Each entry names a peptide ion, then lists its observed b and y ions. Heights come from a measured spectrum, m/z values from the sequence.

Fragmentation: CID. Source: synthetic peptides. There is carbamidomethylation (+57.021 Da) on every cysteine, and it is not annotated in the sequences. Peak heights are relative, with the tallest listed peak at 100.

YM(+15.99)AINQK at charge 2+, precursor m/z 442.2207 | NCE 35
m/z: 147.113; Int: 3 <y1> / m/z: 275.171; Int: 2 <y2> / m/z: 287.171; Int: 1 <y5^2+> / m/z: 311.106; Int: 25 <b2> / m/z: 360.689; Int: 5 <y6^2+> / m/z: 382.143; Int: 10 <b3> / m/z: 389.214; Int: 16 <y3> / m/z: 495.227; Int: 7 <b4> / m/z: 502.298; Int: 13 <y4> / m/z: 573.336; Int: 100 <y5>
m/z: 609.270; Int: 4 <b5> / m/z: 720.371; Int: 9 <y6> / m/z: 737.329; Int: 4 <b6>

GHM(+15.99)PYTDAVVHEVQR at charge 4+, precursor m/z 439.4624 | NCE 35
m/z: 152.092; Int: 1 <y2^2+> / m/z: 175.119; Int: 6 <y1> / m/z: 195.088; Int: 10 <b2> / m/z: 220.092; Int: 1 <b4^2+> / m/z: 223.454; Int: 1 <y5^3+> / m/z: 256.477; Int: 2 <y6^3+> / m/z: 266.148; Int: 2 <y4^2+> / m/z: 289.500; Int: 5 <y7^3+> / m/z: 301.623; Int: 30 <b5^2+> / m/z: 303.178; Int: 5 <y2>
m/z: 313.179; Int: 5 <y8^3+> / m/z: 334.677; Int: 22 <y5^2+> / m/z: 342.123; Int: 7 <b3> / m/z: 351.521; Int: 10 <y9^3+> / m/z: 352.147; Int: 53 <b6^2+> / m/z: 384.212; Int: 51 <y6^2+> / m/z: 385.204; Int: 39 <y10^3+> / m/z: 402.246; Int: 12 <y3> / m/z: 408.854; Int: 11 <b11^3+> / m/z: 409.661; Int: 13 <b7^2+>
m/z: 433.746; Int: 10 <y7^2+> / m/z: 439.558; Int: 1 <y11^3+> / m/z: 445.179; Int: 3 <b8^2+> / m/z: 451.868; Int: 2 <b12^3+> / m/z: 469.264; Int: 45 <y8^2+> / m/z: 471.909; Int: 5 <y12^3+> / m/z: 484.891; Int: 3 <b13^3+> / m/z: 494.713; Int: 10 <b9^2+> / m/z: 520.921; Int: 5 <y13^3+> / m/z: 526.778; Int: 67 <y9^2+>
m/z: 527.577; Int: 54 <b14^3+> / m/z: 531.289; Int: 21 <y4> / m/z: 544.247; Int: 5 <b10^2+> / m/z: 566.607; Int: 4 <y14^3+> / m/z: 577.302; Int: 100 <y10^2+> / m/z: 602.239; Int: 15 <b5> / m/z: 612.777; Int: 1 <b11^2+> / m/z: 658.833; Int: 1 <y11^2+> / m/z: 668.347; Int: 6 <y5> / m/z: 677.298; Int: 1 <b12^2+>
m/z: 703.287; Int: 7 <b6> / m/z: 707.360; Int: 1 <y12^2+> / m/z: 726.832; Int: 1 <b13^2+> / m/z: 767.416; Int: 1 <y6> / m/z: 790.862; Int: 1 <b14^2+> / m/z: 818.314; Int: 1 <b7> / m/z: 849.407; Int: 1 <y14^2+> / m/z: 866.484; Int: 1 <y7> / m/z: 889.351; Int: 1 <b8> / m/z: 1052.548; Int: 1 <y9>

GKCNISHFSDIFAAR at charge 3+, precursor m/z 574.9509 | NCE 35
m/z: 175.119; Int: 1 <y1> / m/z: 186.124; Int: 6 <b2> / m/z: 232.634; Int: 1 <y4^2+> / m/z: 246.156; Int: 1 <y2> / m/z: 287.144; Int: 1 <b5^2+> / m/z: 289.176; Int: 1 <y5^2+> / m/z: 317.193; Int: 5 <y3> / m/z: 330.660; Int: 1 <b6^2+> / m/z: 346.154; Int: 3 <b3> / m/z: 390.206; Int: 5 <y7^2+>
m/z: 399.190; Int: 11 <b7^2+> / m/z: 460.197; Int: 1 <b4> / m/z: 463.740; Int: 2 <y8^2+> / m/z: 464.262; Int: 28 <y4> / m/z: 472.724; Int: 17 <b8^2+> / m/z: 516.240; Int: 10 <b9^2+> / m/z: 532.270; Int: 9 <y9^2+> / m/z: 573.281; Int: 1 <b5> / m/z: 577.346; Int: 5 <y5> / m/z: 630.296; Int: 15 <b11^2+>
m/z: 632.328; Int: 5 <y11^2+> / m/z: 660.313; Int: 5 <b6> / m/z: 689.349; Int: 21 <y12^2+> / m/z: 692.373; Int: 16 <y6> / m/z: 703.830; Int: 3 <b12^2+> / m/z: 739.348; Int: 4 <b13^2+> / m/z: 769.364; Int: 100 <y13^2+> / m/z: 774.867; Int: 2 <b14^2+> / m/z: 779.405; Int: 38 <y7> / m/z: 797.372; Int: 9 <b7>
m/z: 833.412; Int: 1 <y14^2+> / m/z: 926.473; Int: 23 <y8> / m/z: 944.441; Int: 1 <b8> / m/z: 1031.473; Int: 1 <b9> / m/z: 1063.532; Int: 2 <y9> / m/z: 1146.500; Int: 1 <b10> / m/z: 1150.564; Int: 2 <y10> / m/z: 1259.584; Int: 1 <b11> / m/z: 1263.648; Int: 1 <y11> / m/z: 1406.652; Int: 1 <b12>